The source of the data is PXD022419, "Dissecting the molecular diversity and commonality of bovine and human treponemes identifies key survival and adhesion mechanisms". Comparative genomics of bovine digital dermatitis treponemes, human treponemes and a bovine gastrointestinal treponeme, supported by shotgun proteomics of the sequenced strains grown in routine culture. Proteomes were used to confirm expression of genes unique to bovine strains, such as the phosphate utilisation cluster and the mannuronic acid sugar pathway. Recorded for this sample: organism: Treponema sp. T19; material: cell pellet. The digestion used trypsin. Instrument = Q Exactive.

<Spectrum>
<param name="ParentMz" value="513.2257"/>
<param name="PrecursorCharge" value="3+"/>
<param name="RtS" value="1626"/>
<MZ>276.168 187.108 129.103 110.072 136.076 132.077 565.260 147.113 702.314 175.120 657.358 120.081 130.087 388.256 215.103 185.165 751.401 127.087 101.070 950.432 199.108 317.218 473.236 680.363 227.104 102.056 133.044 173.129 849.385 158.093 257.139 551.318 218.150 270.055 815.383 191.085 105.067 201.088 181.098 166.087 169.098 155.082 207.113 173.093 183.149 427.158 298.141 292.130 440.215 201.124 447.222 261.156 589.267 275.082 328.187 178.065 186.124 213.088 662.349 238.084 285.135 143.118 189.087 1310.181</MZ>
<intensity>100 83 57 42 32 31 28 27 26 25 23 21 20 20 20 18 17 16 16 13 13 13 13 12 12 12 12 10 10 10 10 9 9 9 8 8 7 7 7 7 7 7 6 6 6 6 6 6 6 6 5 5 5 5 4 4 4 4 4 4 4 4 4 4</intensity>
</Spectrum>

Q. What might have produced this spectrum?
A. DVM(ox)PETFHSSDTR [99%]

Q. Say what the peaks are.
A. imm. E (102.056), imm. H (110.072), imm. F (120.081), y1-17 (158.093), y1 (175.120), a2 (187.108), b2 (215.103), y2 (276.168), b3-64 (298.141), internal HSSD (427.158), y5 (565.260), y6 (702.314), y7 (849.385), y8 (950.432)

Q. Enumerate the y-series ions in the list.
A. y1, y2, y5, y6, y7 and y8.

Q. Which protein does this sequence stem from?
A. Aminopeptidase (HMPREF9195_01601, A0AA87NSB9, Treponema medium), residues 156 to 168.

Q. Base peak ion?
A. m/z 276.168 = y2; the last 2 residues (TR), charge 1+.

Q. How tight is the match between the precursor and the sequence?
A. The error is +2.5 ppm, given a calculated m/z of 513.2244.